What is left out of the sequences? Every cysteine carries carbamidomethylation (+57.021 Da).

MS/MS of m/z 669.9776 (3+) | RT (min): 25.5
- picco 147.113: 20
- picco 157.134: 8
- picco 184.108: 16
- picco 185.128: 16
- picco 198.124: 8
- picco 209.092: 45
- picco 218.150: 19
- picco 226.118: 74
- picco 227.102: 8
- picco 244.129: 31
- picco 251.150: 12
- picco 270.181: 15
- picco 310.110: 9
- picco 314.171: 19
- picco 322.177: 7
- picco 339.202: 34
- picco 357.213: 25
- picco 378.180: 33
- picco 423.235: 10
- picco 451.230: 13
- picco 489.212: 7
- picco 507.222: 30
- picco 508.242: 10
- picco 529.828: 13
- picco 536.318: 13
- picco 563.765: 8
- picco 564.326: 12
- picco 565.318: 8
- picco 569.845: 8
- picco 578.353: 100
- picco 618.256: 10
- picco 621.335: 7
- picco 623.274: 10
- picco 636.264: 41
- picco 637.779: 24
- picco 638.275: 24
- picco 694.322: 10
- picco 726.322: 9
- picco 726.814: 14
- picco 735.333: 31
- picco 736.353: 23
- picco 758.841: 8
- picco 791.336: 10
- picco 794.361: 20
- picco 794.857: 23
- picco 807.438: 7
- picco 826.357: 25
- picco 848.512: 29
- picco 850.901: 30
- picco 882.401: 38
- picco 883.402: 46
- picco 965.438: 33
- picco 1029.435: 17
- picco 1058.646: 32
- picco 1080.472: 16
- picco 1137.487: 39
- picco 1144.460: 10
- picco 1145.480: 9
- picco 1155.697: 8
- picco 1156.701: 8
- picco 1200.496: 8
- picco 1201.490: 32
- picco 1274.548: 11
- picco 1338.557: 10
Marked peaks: {"y(1) +K": 147.113, "y(2) +A": 218.150, "y(3) +C": 378.180, "y(4) +E": 507.222, "y(5) +E": 636.264, "y(6) +V": 735.333, "y(7) +F": 882.401, "y(8) +M[Oxidation]": 1029.435, "y(9) +N[Deamidated]": 1144.460, "y(10) +G": 1201.490, "y(12)(2+) +LH": 726.322, "y(14)(2+) +AE": 826.357, "b(2) +DK": 244.129, "b(3) +L": 357.213, "b(7)": 807.438, "b(10)(2+) +GN[Deamidated]M[Oxidation]": 563.765, "y(4)-H2O": 489.212, "y(5)-H2O": 618.256, "y(8)-CH4SO": 965.438, "y(9)-CH4SO": 1080.472, "y(10)-CH4SO": 1137.487, "y(11)-CH4SO": 1274.548, "y(12)-CH4SO(2+)": 694.322, "y(14)-CH4SO(2+)": 794.361, "b(2)-H2O": 226.118, "b(2)-NH3": 227.102, "b(3)-H2O": 339.202, "int LAE": 314.171, "int AELH": 451.230, "y(14)-CH4SO(2+) M+1": 794.857}
Shortlist: {"DKLAELHGN[Deamidated]M[Oxidation]FVEECAK": "near certain"}
Precursor mass error: +1.6 ppm
Matched intensity: 53%
Precursor neutral mass: 2006.911 Da
Residues whose order the peaks leave open: D1-K2, A4-E5, L6-H7

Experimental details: The sample analysed here came from Homo sapiens. Sample details: strain: HEK293T; material: cells; treatment: paclitaxel (mitotic arrest); time: mitosis; medium: DMEM with 10% fetal bovine serum; extract: anti-FLAG immunoprecipitation, in-gel digest. Digestion protease: trypsin. MS2 spectra: HCD, acquired on Q Exactive HF.